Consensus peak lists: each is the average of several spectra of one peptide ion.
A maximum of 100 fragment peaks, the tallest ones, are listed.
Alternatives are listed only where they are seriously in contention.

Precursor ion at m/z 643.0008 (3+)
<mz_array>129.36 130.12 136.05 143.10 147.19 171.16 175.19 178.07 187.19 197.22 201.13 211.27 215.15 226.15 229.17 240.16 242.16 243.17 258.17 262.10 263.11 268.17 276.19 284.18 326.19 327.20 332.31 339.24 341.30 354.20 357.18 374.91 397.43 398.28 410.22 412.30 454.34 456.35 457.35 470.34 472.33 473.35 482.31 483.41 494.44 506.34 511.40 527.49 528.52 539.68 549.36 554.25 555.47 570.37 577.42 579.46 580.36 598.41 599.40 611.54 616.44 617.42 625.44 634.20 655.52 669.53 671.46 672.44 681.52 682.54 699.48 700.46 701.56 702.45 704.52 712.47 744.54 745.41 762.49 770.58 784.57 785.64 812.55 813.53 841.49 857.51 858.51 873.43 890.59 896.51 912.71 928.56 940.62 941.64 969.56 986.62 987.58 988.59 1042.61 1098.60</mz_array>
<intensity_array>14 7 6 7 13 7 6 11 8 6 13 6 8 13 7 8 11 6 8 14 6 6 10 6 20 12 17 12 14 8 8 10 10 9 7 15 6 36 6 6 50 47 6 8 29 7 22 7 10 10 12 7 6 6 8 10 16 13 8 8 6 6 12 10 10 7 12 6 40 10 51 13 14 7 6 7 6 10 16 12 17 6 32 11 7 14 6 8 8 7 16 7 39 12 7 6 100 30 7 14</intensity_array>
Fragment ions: 147.19 [y1], 276.19 [y2], 506.34 [y4], 762.49 [y6], 890.59 [y7], 987.58 [y8], 412.30 [b4], 511.40 [b5], 598.41 [b6], 699.48 [b7], 812.55 [b8], 940.62 [b9], 616.44 [y5-18], 617.42 [y5-17], 744.54 [y6-18], 745.41 [y6-17], 969.56 [y8-18], 1098.60 [y9-17], 681.52 [b7-18], 483.41 [a5], 671.46 [a7], 258.17 [b2 or y2-18], 494.44 [y8(2+) or b5-17], 682.54 [b7-18 isotope], 700.46 [b7 isotope], 813.53 [b8 isotope], 941.64 [b9 isotope], 988.59 [y8 isotope]
Plausible peptides: {"RTPGVSTLQPQQQTEEK": 0.99}
Mods: none | Calculated monoisotopic mass: 1925.9807 Da | Intensity explained: 42% | Cleavages seen: 11 of 16

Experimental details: The analysed material came from Zea mays. Fragmentation | HCD. MS2 resolution: low (0.5 m/z tolerance).